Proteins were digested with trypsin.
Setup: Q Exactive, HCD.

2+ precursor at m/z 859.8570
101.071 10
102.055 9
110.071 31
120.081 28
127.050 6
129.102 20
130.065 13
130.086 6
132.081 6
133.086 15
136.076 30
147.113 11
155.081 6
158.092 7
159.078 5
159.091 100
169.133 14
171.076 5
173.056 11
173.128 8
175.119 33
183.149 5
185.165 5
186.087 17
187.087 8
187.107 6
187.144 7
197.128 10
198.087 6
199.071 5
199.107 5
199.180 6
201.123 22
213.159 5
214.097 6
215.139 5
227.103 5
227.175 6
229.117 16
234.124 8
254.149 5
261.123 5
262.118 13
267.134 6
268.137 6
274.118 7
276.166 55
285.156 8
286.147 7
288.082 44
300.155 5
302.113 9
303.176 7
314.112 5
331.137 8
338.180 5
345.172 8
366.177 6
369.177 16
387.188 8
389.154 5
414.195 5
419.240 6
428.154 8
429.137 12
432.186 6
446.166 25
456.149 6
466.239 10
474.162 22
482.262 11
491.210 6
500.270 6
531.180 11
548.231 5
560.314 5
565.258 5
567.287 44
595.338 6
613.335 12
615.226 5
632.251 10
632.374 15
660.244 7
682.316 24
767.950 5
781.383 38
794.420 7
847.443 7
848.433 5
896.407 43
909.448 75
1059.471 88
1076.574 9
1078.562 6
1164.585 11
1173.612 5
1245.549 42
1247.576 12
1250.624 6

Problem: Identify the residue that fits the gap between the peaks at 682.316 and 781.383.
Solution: The match is valine (V): gap 99.067, residue mass 99.068.

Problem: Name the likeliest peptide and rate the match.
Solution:
* N[Deamidated]GDWWYDVDTYQR | 0.98

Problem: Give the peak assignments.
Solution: 101.071 is immonium Q; 136.076 is immonium Y; 158.092 is y1-NH3; 159.091 is immonium W; 173.056 is b2; 175.119 is y1; 274.118 is internal-DW-CO; 286.147 is y2-NH3; 288.082 is b3; 302.113 is internal-DW; 303.176 is y2; 446.166 is a4; 456.149 is b4-H2O; 466.239 is y3; 474.162 is b4; 567.287 is y4; 660.244 is b5; 682.316 is y5; 781.383 is y6; 896.407 is y7; 1059.471 is y8; 1245.549 is y9

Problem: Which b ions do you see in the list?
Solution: b2, b3, b4 and b5.

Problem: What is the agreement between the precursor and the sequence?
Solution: The calculated m/z comes out at 859.8577, for an error of -0.8 ppm.

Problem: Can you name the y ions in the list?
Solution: y1, y2, y3, y4, y5, y6, y7, y8 and y9.